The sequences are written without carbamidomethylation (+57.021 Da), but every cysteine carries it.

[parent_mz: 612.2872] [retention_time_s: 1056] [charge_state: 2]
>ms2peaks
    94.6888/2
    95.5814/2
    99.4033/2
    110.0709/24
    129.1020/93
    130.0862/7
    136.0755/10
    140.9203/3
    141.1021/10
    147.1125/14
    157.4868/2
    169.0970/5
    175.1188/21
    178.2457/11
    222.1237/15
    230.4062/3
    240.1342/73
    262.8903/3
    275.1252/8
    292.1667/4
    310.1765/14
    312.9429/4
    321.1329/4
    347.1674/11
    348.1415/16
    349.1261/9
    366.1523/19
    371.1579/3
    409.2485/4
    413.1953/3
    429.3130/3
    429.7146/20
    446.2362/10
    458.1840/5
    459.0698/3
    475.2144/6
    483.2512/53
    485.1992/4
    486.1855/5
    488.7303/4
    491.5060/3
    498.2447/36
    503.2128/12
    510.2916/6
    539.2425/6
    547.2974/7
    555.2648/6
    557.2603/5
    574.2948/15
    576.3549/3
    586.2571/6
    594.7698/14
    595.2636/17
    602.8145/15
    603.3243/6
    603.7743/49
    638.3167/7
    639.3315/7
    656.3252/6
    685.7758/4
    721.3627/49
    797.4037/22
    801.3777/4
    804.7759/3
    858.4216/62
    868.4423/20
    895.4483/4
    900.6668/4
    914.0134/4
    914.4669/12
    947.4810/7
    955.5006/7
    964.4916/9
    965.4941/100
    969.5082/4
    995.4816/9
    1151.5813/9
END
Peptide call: NNHHFQVGDR (confidence 99%)
Share of listed intensity explained: 36%
Bond coverage: 8 of 9
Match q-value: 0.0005
Fragment matches:
y1+ +R	175.1188
y3+ +GD	347.1674
y4+ +V	446.2362
y5+ +Q	574.2948
y6+ +F	721.3627
y7+ +H	858.4216
y7++	429.7146
y8+ +H	995.4816
y8++	498.2447
y9++ +N	555.2648
b3+ +NNH	366.1523
b4+ +H	503.2128
b3-H2O+	348.1415
b3-NH3+	349.1261
b4-H2O+	485.1992
b4-NH3+	486.1855
a4+	475.2144
precursor-NH3++	603.7743
int. HFQ	413.1953
imm(H)	110.0709

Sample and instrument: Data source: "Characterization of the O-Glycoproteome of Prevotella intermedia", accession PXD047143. The sample material stems from Prevotella intermedia ATCC 25611 = DSM 20706. Experimental condition: strain: ATCC 25611. Proteolysis was carried out with trypsin. Mass spectrometer used: Orbitrap Fusion Lumos.